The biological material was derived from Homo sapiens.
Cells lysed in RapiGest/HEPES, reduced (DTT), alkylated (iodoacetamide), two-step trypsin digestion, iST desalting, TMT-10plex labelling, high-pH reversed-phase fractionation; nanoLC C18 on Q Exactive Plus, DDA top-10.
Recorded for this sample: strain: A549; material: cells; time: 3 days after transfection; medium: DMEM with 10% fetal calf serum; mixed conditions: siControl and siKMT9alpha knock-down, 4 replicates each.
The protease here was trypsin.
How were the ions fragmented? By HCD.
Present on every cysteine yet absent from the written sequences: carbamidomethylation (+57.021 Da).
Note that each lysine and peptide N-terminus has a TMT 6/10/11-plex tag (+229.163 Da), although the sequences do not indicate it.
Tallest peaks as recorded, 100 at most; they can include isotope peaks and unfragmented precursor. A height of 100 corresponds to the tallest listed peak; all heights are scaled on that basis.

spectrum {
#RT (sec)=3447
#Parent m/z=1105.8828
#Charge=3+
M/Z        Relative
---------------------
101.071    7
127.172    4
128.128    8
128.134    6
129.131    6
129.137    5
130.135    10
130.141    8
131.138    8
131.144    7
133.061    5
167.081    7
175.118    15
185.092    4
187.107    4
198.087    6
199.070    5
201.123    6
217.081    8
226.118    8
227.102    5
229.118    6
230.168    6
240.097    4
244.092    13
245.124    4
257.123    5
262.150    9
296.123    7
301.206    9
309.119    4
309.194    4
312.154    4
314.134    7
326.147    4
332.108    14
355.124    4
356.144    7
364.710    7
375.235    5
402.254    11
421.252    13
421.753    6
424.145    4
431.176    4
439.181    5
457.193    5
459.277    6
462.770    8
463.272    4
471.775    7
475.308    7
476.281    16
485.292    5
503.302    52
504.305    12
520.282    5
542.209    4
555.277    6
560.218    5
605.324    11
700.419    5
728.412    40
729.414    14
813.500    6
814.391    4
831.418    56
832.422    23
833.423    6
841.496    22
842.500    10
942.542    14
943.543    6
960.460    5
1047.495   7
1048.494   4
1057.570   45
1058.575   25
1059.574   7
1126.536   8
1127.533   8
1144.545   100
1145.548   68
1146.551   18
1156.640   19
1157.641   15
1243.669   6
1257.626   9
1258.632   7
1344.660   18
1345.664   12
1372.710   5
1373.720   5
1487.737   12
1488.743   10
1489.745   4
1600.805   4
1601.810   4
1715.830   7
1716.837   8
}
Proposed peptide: ATTPQLTDVSEDLDQQSLPSEPEETLSR
Certainty: firm, 99%
Modified residues: only the fixed ones
Formula: C136[13C]4H228N35[15N]O56
Calculated mass: 3314.6204 Da
Share of listed intensity explained: 88%
Bonds covered: 22 of 27
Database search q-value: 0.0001
From protein: Reticulophagy regulator 2 (RETREG2, Q8NC44)
Protein positions: 328-355
Protein's organism: Homo sapiens
Precursor neutral mass: 3314.627 Da
Stretches of unproven order: P4-Q5, L13-Q16, P22-E23
Fragment ions: y1 +R 175.118, y2 +S 262.150, y3 +L 375.235, y4 +T 476.281, y5 +E 605.324, y7 +PE 831.418, y8 +E 960.460, y9 +S 1047.495, y10 +P 1144.545, y11 +L 1257.626, y12 +S 1344.660, b1 +A 301.206, b2 +T 402.254, b3 +T 503.302, b5 +PQ 728.412, b6 +L 841.496, b7 +T 942.542, b8 +D 1057.570, b9 +V 1156.640, b10 +S 1243.669, b11 +E 1372.710, b12 +D 1487.737, y2-NH3 245.124, y7-NH3 814.391, y10-H2O 1126.536, b3-H2O 485.292, a3 475.308, a5 700.419, a6 813.500, internal-PS-H2O 167.081, internal-PS 185.092, internal-VS 187.107, internal-TD-H2O 199.070, internal-SL 201.123, internal-TD 217.081, internal-PQ 226.118, internal-EP 227.102, internal-DL 229.118, internal-DQ 244.092, internal-QQ 257.123, internal-PSE-H2O 296.123, internal-PSE 314.134, internal-SED 332.108, internal-EPE 356.144, internal-DVSE 431.176, internal-PEET 457.193, internal-PQLTD 555.277, Imm-Q 101.071, intact tag 230.168, reporter 128.128, reporter 128.134, reporter 129.131, reporter 129.137, reporter 130.135, reporter 130.141, reporter 131.138, reporter 131.144, b3 13C 504.305, b5 13C 729.414, y7 13C 832.422, y7 13C2 833.423, b6 13C 842.500, b7 13C 943.543, y9 13C 1048.494, b8 13C 1058.575, b8 13C2 1059.574, y10-H2O 13C 1127.533, y10 13C 1145.548, y10 13C2 1146.551, b9 13C 1157.641, y11 13C 1258.632, y12 13C 1345.664, b11 13C 1373.720, b12 13C 1488.743, b12 13C2 1489.745